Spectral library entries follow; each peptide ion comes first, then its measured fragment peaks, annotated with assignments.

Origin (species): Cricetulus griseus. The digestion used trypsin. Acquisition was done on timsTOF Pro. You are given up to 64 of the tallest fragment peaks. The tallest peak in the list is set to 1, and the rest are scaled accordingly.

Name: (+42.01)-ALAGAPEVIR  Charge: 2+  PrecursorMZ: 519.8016
[102.055,0.04] immonium E
[112.089,0.05]
[141.103,0.26]
[154.098,0.05]
[156.108,0.19]
[165.107,0.05]
[169.099,0.22]
[175.120,0.53] y1+
[178.136,0.03]
[185.146,0.27]
[199.109,0.84]
[201.124,0.11]
[227.109,0.57]
[229.117,0.11]
[231.134,0.27]
[249.201,0.11]
[253.237,0.11]
[255.237,0.34]
[257.136,0.51]
[259.174,0.22]
[261.267,0.16]
[265.279,0.14]
[275.130,0.05]
[288.206,0.06] y2+
[298.156,0.15]
[313.258,0.27]
[315.183,0.41]
[326.173,0.10] PEV internal
[355.161,0.07] GAPE internal
[362.208,0.03] y7-H2O++
[363.200,0.13]
[365.147,0.05]
[370.232,0.06]
[387.268,0.20] y3+
[397.213,0.04]
[426.210,0.06]
[427.238,0.03]
[437.184,0.03]
[438.242,0.04]
[454.226,0.16]
[456.283,0.04]
[497.266,0.09]
[516.311,0.20] y4+
[527.270,0.04]
[532.298,0.06]
[559.330,0.03]
[561.305,0.03]
[571.334,0.09]
[580.288,0.03]
[596.338,0.13] y5-NH3+
[613.366,1.00] y5+
[630.400,0.04]
[647.414,0.06]
[656.366,0.04]
[667.386,0.07] y6-NH3+
[668.472,0.03]
[675.391,0.03]
[684.407,0.20] y6+
[685.400,0.03]
[731.464,0.03]
[741.425,0.98] y7+
[812.461,0.86] y8+
[822.441,0.04]
[877.508,0.09]
Reliability: 99%